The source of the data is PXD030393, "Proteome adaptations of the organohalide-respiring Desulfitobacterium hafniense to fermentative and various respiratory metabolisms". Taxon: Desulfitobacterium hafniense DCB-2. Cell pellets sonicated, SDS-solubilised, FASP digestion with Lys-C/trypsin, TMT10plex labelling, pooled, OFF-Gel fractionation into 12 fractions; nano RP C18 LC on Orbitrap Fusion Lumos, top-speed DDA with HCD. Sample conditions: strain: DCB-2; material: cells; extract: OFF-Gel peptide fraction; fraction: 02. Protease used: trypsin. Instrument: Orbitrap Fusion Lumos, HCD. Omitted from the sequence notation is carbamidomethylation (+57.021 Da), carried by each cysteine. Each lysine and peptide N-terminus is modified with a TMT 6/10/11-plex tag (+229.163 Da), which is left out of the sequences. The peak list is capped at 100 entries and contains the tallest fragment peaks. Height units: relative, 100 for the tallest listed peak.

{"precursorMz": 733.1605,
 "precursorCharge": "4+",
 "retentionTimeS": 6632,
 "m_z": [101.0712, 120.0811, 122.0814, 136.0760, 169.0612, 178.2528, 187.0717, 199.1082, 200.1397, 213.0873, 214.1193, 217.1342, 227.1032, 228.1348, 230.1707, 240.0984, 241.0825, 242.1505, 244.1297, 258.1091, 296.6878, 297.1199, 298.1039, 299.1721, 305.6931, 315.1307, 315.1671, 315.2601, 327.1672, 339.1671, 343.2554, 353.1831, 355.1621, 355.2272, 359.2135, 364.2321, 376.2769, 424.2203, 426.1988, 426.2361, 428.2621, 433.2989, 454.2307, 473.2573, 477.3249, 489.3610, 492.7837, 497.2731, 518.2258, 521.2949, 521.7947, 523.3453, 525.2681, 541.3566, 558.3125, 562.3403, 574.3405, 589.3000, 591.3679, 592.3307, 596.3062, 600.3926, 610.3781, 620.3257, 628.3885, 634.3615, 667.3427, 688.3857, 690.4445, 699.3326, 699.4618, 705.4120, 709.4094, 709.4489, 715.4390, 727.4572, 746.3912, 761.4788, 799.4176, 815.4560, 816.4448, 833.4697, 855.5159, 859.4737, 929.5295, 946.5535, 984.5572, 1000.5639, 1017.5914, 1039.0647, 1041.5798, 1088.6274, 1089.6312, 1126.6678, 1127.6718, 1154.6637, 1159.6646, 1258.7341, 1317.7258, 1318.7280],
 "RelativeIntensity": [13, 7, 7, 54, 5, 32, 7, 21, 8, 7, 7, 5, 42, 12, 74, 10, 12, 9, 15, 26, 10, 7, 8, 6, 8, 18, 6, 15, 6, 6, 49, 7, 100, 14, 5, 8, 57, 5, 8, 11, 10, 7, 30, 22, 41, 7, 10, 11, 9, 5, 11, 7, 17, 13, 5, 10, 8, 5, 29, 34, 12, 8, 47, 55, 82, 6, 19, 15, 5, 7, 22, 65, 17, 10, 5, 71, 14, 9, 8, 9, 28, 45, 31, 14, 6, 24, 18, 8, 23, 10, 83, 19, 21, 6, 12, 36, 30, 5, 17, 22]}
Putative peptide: LPTSVQEGLYPEQVAAAIQNNTK (prob. 0.99)
Modified residues: only the fixed ones
Protein: cysteine desulfurase (Dhaf_1038, B8FZM4)
Location: 117-139
Taxon: Desulfitobacterium hafniense
Fragment matches: 101.0712 imm Q; 136.0760 imm Y; 169.0612 int. EG-H2O; 187.0717 int. EG; 199.1082 int. PT; 200.1397 int. VQ-CO; 214.1193 int. AAA; 227.1032 int. PE; 228.1348 int. VQ; 230.1707 whole tag; 240.0984 int. QE-H2O; 242.1505 int. IQ; 258.1091 int. QE; 297.1199 int. QEG-H2O; 299.1721 int. QVA; 315.1307 int. QEG; 315.1671 int. SVQ; 315.2601 a1; 343.2554 b1; 355.1621 int. PEQ; 376.2769 y1; 454.2307 int. PEQV; 477.3249 y2; 518.2258 int. YPEQ; 523.3453 b3-H2O; 525.2681 int. PEQVA; 541.3566 b3; 574.3405 y3-NH3; 591.3679 y3; 596.3062 int. PEQVAA; 600.3926 a4; 610.3781 b4-H2O; 628.3885 b4; 688.3857 y4-NH3; 699.4618 a5; 705.4120 y4; 709.4489 b5-H2O; 727.4572 b5; 815.4560 y5-H2O; 816.4448 y5-NH3; 833.4697 y5; 855.5159 b6; 929.5295 y6-NH3; 946.5535 y6; 984.5572 b7; 1000.5639 y7-NH3; 1017.5914 y7; 1041.5798 b8; 1088.6274 y8; 1089.6312 y8 isotope; 1126.6678 a9; 1154.6637 b9; 1159.6646 y9; 1258.7341 y10; 1317.7258 b10; 1318.7280 b10 isotope